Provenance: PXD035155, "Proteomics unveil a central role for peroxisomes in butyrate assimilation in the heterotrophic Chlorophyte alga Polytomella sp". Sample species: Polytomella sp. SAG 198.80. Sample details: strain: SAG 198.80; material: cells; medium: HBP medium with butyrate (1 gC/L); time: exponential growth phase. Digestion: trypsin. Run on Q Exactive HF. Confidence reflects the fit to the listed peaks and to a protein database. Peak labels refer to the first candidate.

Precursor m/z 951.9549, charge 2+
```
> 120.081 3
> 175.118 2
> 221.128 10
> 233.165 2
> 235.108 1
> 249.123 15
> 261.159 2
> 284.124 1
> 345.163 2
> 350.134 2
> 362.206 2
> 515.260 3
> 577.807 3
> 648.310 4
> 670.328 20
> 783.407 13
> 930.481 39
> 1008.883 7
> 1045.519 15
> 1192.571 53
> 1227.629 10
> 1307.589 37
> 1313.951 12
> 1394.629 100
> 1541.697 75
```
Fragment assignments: 120.08 = immonium F, 175.12 = y1, 221.13 = a2, 233.17 = int(FI-CO), 235.11 = int(FS), 249.12 = b2, 261.16 = int(FI), 350.13 = int(FSD), 362.21 = b3, 670.33 = y6, 783.41 = y7, 930.48 = y8, 1045.52 = y9, 1192.57 = y10, 1307.59 = y11, 1394.63 = y12, 1541.70 = y13
Hits:
  TFIFSDFDFLGGAFYR	0.99
Modified residues: none
Formula: C94H123N19O24
Monoisotopic mass: 1901.8988 Da
Error: -1.9 ppm
Intensity explained: 90%
Bonds covered: 10 of 15
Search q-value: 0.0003
Measured neutral mass: 1901.895 Da
Order not fixed by the main ion series: T1-F2, G11-Y15